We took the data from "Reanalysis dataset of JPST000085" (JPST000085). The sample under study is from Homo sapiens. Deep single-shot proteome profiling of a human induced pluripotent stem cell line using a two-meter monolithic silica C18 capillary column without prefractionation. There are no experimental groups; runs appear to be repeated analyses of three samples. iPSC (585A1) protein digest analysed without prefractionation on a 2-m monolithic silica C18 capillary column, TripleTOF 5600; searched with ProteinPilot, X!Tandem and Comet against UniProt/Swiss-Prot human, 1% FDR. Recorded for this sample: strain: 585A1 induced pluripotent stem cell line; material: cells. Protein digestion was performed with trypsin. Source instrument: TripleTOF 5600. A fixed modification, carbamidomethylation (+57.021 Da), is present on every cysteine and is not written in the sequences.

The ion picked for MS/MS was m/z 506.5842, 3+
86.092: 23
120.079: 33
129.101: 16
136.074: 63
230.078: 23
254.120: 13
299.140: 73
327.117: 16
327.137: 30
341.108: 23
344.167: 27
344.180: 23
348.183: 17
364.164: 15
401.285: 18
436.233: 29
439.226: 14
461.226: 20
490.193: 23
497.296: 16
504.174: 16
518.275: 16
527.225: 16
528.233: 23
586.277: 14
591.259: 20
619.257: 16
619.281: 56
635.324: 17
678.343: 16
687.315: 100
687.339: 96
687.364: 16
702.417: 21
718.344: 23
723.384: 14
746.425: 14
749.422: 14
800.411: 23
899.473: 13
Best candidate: NDFEIVLPENAEK - highly likely
Formula: C67H104N16O24
Calculated mass: 1516.7409 Da
Precursor error: -6.7 ppm
Bonds covered: 4 of 12
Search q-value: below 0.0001
Protein: Cell division cycle 5-like protein (CDC5L, Q99459)
Taxon: Homo sapiens
Neutral mass: 1516.731 Da
Order taken from the database: N1-D2, F3-I5, P8-K13
Peak identities: 120.08 immonium F, 129.10 y1-H2O, 230.08 b2, 344.17 y6^2, 619.28 b5, 687.34 y6, 718.34 b6, 800.41 y7, 899.47 y8